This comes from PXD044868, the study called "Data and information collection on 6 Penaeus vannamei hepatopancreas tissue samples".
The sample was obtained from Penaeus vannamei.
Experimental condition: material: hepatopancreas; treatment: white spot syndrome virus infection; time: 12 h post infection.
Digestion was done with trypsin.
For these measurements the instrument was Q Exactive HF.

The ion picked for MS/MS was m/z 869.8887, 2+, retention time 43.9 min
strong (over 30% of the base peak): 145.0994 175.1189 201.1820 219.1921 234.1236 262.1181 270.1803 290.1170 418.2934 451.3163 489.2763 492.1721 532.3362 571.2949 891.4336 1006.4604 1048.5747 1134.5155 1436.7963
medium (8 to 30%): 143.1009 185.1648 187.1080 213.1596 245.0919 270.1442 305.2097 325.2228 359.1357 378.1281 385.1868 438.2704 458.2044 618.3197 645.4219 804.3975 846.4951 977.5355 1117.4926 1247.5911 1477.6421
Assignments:
m/z 175.1189: y1 +R
m/z 489.2763: y4 +SVQ
m/z 618.3197: y5 +E
m/z 804.3975: y6 +W
m/z 891.4336: y7 +S
m/z 1006.4604: y8 +D
m/z 1134.5155: y9 +Q
m/z 1247.5911: y10 +I
m/z 1477.6421: y12 +DD
m/z 262.1181: b2 +NF
m/z 492.1721: b4 +DD
m/z 1117.4926: y9-NH3
m/z 245.0919: b2-NH3
m/z 359.1357: b3-H2O
m/z 234.1236: a2
m/z 378.1281: internal FDD
Ranking:
1) NFDDIQDSWESVQR | 0.99
Formula: C74H107N21O28
Explained intensity: 41%
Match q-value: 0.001
From protein: Alpha-galactosidase (C7M84_017177, A0A423SKV4)
Residues: 218-231
Species: Penaeus vannamei
Observed mass: 1737.763 Da
Stretches of unproven order: N1-F2, S11-Q13